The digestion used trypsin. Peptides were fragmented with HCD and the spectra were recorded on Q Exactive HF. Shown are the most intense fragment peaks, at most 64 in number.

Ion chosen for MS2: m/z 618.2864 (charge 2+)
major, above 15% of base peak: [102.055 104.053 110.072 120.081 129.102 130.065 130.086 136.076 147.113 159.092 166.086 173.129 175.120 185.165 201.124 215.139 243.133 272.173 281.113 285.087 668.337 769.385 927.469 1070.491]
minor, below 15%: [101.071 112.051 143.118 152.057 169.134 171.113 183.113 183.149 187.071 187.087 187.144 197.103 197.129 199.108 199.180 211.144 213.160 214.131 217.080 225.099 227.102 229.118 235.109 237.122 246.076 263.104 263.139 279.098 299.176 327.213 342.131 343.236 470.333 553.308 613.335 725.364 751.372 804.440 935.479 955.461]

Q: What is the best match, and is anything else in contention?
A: GRIPEDTWDF, confident, 99%

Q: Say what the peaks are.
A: 166.086 y1+, 281.113 y2+, 214.131 b2+, 327.213 b3+, 553.308 b5+, 668.337 b6+, 769.385 b7+, 955.461 b8+, 1070.491 b9+, 263.104 y2-H2O+, 197.103 b2-NH3+, 751.372 b7-H2O+, 927.469 a8+, 342.131 int. PED, 102.055 immonium E, 120.081 immonium F, 159.092 immonium W

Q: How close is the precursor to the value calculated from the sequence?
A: Error in ppm: -2.9 (calculated m/z 618.2882).